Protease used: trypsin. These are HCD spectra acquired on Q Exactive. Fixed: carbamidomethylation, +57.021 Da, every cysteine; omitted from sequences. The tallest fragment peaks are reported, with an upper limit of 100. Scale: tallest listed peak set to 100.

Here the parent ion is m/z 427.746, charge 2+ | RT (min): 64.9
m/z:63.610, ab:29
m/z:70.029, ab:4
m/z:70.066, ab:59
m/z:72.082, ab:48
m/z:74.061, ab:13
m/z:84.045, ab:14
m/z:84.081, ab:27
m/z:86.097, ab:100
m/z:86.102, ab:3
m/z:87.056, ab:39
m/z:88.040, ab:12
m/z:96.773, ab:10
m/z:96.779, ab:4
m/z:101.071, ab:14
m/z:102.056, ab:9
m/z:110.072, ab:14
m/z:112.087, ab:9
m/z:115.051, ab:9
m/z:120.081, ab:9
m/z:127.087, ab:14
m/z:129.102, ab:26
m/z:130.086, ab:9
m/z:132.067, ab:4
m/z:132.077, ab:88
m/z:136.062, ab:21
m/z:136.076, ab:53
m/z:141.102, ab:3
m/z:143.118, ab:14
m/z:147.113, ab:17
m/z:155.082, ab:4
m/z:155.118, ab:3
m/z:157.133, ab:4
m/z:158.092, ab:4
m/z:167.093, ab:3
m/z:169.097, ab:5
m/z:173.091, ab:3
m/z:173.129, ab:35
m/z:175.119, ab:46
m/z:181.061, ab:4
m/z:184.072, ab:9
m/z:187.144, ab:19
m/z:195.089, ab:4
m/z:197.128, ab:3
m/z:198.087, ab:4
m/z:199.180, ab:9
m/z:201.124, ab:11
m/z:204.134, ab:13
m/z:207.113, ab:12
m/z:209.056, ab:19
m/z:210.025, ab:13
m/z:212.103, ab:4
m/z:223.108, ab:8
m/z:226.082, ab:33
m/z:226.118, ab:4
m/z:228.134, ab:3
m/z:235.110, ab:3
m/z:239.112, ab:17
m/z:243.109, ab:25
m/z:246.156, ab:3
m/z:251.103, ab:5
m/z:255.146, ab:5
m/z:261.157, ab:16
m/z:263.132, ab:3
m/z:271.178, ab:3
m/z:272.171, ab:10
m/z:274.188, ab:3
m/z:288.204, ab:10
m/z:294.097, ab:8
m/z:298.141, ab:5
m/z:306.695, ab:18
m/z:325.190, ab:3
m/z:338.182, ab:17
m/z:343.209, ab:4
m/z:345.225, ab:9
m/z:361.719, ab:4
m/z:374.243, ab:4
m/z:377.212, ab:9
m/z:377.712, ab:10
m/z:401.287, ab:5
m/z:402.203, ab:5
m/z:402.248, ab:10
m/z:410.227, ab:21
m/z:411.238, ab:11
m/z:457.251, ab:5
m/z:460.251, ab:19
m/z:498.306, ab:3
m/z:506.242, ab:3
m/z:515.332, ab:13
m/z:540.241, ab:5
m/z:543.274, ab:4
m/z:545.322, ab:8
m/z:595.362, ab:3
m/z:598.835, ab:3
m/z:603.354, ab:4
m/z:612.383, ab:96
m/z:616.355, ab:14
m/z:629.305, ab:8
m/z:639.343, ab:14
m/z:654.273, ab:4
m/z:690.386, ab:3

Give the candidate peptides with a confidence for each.
NQPNLIR (prob. 98%)

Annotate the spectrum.
Imm-P 70.07, Imm-Q-NH3 84.05, Imm-L/I 86.10, a1+ 87.06, Imm-Q 101.07, Imm-R-NH3 112.09, y1-NH3+ 158.09, y1+ 175.12, b2-NH3+ 226.08, b2+ 243.11, y2-NH3+ 271.18, y2+ 288.20, y5++ 306.70, int. PNL 325.19, y3+ 401.29, y4-NH3+ 498.31, y4+ 515.33, y5-NH3+ 595.36, y5+ 612.38

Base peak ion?
m/z 86.097 is assigned as Imm-L/I, that is, the immonium ion of leucine or isoleucine.

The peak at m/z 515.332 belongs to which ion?
The identity of the m/z 515.332 peak is y4+: the last 4 residues (NLIR), charge 1+.

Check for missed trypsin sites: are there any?
No, none.